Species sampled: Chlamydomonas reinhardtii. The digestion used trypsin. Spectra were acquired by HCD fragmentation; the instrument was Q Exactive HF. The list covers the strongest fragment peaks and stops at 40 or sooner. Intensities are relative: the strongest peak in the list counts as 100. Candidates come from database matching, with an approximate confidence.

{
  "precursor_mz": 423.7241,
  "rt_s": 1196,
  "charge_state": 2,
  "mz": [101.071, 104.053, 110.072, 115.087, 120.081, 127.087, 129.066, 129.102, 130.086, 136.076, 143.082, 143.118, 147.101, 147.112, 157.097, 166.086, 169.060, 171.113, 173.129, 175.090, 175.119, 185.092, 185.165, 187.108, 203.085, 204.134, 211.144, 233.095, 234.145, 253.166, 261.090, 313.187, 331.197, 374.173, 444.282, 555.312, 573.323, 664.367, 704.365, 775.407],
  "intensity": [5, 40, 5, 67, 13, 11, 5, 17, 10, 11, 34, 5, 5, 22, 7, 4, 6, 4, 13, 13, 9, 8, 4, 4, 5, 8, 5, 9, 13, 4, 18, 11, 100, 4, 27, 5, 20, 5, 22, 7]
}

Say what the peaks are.
y1 at 147.11, y2 at 234.15, y3 at 331.20, y4 at 444.28, y5 at 573.32, y6 at 704.37, y7 at 775.41, b2 at 143.08, y1-H2O at 129.10, y1-NH3 at 130.09, y3-H2O at 313.19, y5-H2O at 555.31, a2 at 115.09, int PS-CO at 157.10, int AM-CO at 175.09, int PS at 185.09, int AM at 203.09, int LP at 211.14, int ME-CO at 233.10, int ME at 261.09, int MEL at 374.17, Imm-M at 104.05

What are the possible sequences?
AAMELPSK
Confidence: secure, 99%

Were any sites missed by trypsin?
No missed sites.

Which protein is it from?
Uncharacterized protein (CHLRE_09g415650v5, A0A2K3DFZ1), residues 540 to 547.